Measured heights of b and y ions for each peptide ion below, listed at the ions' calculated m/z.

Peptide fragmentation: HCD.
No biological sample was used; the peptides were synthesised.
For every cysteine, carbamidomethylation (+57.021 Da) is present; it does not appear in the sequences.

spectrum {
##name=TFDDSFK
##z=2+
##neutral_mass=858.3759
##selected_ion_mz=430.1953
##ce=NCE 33
m/z | intensidad | asignación
147.113 | 61 | y1
249.123 | 6 | b2
294.181 | 100 | y2
364.150 | 2 | b3
381.213 | 11 | y3
479.177 | 6 | b4
496.240 | 9 | y4
611.267 | 27 | y5
758.336 | 10 | y6
}

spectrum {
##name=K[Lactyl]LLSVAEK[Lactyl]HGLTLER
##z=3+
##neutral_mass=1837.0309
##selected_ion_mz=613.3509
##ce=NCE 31
m/z | intensidad | asignación
175.119 | 31 | y1
209.126 | 2 | y3^2
304.162 | 10 | y2
314.207 | 61 | b2
413.233 | 16 | y7^2
417.246 | 3 | y3
427.292 | 26 | b3
513.291 | 23 | y8^2
514.324 | 4 | b4
518.293 | 10 | y4
577.812 | 10 | y9^2
631.377 | 8 | y5
662.865 | 22 | y11^2
684.429 | 1 | b6
688.399 | 43 | y6
706.381 | 65 | y12^2
762.923 | 100 | y13^2
819.465 | 24 | y14^2
825.458 | 53 | y7
1025.574 | 12 | y8
1154.616 | 14 | y9
1207.668 | 1 | b10
1225.654 | 12 | y10
1324.722 | 2 | y11
}

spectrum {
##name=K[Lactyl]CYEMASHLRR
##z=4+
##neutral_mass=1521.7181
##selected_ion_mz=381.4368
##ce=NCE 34
m/z | intensidad | asignación
175.119 | 100 | y1
222.656 | 4 | y3^2
291.185 | 8 | y4^2
334.701 | 35 | y5^2
370.220 | 80 | y6^2
435.740 | 36 | y7^2
444.304 | 4 | y3
500.261 | 3 | y8^2
}

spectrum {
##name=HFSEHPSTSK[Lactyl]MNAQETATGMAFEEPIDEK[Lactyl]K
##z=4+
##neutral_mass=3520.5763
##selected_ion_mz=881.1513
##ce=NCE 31
m/z | intensidad | asignación
147.113 | 22 | y1
285.135 | 6 | b2
347.229 | 23 | y2
352.695 | 1 | y5^2
372.167 | 2 | b3
401.221 | 17 | y6^2
404.188 | 15 | b10^3
462.204 | 2 | b8^2
476.271 | 10 | y3
485.882 | 3 | b12^3
501.209 | 3 | b4
509.561 | 12 | b13^3
552.247 | 4 | b14^3
591.298 | 34 | y4
595.262 | 22 | b15^3
603.798 | 2 | y9^2
605.778 | 13 | b10^2
628.944 | 6 | b16^3
638.268 | 21 | b5
652.623 | 2 | b17^3
671.298 | 17 | b11^2
686.306 | 9 | b18^3
704.383 | 12 | y5
705.313 | 7 | b19^3
728.320 | 10 | b12^2
735.321 | 1 | b6
748.993 | 2 | b20^3
763.838 | 40 | b13^2
771.352 | 1 | y20^3
772.672 | 1 | b21^3
783.871 | 1 | y13^2
801.435 | 100 | y6
822.353 | 2 | b7
827.868 | 30 | b14^2
892.389 | 27 | b15^2
907.723 | 3 | b24^3
923.401 | 4 | b8
930.478 | 26 | y7
942.913 | 5 | b16^2
978.431 | 17 | b17^2
1010.433 | 1 | b9
1028.955 | 9 | b18^2
1057.466 | 31 | b19^2
1059.520 | 31 | y8
1122.986 | 10 | b20^2
1158.505 | 12 | b21^2
1206.589 | 33 | y9
1210.549 | 9 | b10
1277.626 | 22 | y10
1296.560 | 2 | b23^2
1341.589 | 4 | b11
1361.081 | 1 | b24^2
1408.667 | 11 | y11
1465.688 | 9 | y12
1526.669 | 6 | b13
1566.736 | 8 | y13
1637.773 | 1 | y14
1654.728 | 1 | b14
1738.820 | 1 | y15
}

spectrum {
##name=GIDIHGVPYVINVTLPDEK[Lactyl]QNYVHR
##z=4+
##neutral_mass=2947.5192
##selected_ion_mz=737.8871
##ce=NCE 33
m/z | intensidad | asignación
171.113 | 1 | b2
175.119 | 12 | y1
286.140 | 2 | b3
297.156 | 17 | b6^2
312.178 | 15 | y2
346.690 | 1 | b7^2
395.216 | 3 | b8^2
399.224 | 1 | b4
411.246 | 10 | y3
453.221 | 1 | y10^3
476.748 | 7 | b9^2
490.916 | 1 | y11^3
508.767 | 1 | y7^2
526.282 | 6 | b10^2
536.283 | 5 | b5
573.289 | 4 | y8^2
574.310 | 6 | y4
582.824 | 2 | b11^2
593.304 | 8 | b6
630.802 | 4 | y9^2
639.846 | 2 | b12^2
679.328 | 100 | y10^2
688.353 | 11 | y5
692.373 | 48 | b7
735.870 | 17 | y11^2
754.399 | 1 | b20^3
786.394 | 12 | y12^2
789.425 | 2 | b8
816.411 | 15 | y6
835.928 | 5 | y13^2
892.950 | 4 | y14^2
949.492 | 1 | y15^2
952.489 | 37 | b9
1016.527 | 10 | y7
1051.557 | 44 | b10
1145.570 | 10 | y8
1164.641 | 7 | b11
1260.597 | 9 | y9
1278.684 | 5 | b12
1357.650 | 70 | y10
1470.734 | 5 | y11
1571.781 | 4 | y12
}

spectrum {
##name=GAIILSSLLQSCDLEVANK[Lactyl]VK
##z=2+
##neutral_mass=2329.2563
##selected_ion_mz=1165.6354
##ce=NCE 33
m/z | intensidad | asignación
147.113 | 17 | y1
242.150 | 100 | b3
246.181 | 8 | y2
355.234 | 76 | b4
446.297 | 16 | y3
468.318 | 16 | b5
555.350 | 11 | b6
560.340 | 38 | y4
631.377 | 56 | y5
642.382 | 14 | b7
730.446 | 30 | y6
755.466 | 9 | b8
859.488 | 15 | y7
972.572 | 16 | y8
1087.599 | 13 | y9
}

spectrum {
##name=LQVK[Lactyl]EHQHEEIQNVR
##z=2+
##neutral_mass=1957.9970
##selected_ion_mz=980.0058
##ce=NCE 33
m/z | intensidad | asignación
175.119 | 48 | y1
242.150 | 100 | b2
274.187 | 11 | y2
341.218 | 26 | b3
388.230 | 19 | y3
516.289 | 24 | y4
541.334 | 8 | b4
629.373 | 28 | y5
645.321 | 21 | y10^2
665.823 | 8 | b10^2
670.377 | 10 | b5
709.842 | 15 | y11^2
758.416 | 41 | y6
807.436 | 26 | b6
809.900 | 32 | y12^2
859.434 | 38 | y13^2
887.458 | 57 | y7
923.464 | 12 | y14^2
935.495 | 34 | b7
1024.517 | 100 | y8
1072.553 | 10 | b8
1152.576 | 60 | y9
1289.635 | 84 | y10
1330.639 | 17 | b10
1418.677 | 47 | y11
1618.793 | 18 | y12
1717.862 | 13 | y13
}

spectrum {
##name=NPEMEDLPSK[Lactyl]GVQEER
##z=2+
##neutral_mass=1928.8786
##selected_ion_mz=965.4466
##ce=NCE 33
m/z | intensidad | asignación
175.119 | 9 | y1
212.103 | 24 | b2
304.162 | 4 | y2
341.146 | 16 | b3
472.186 | 7 | b4
551.280 | 6 | y9^2
716.256 | 9 | b6
717.353 | 8 | y6
1004.501 | 6 | y8
1101.553 | 100 | y9
1214.638 | 21 | y10
1329.664 | 15 | y11
1458.707 | 18 | y12
1589.748 | 12 | y13
}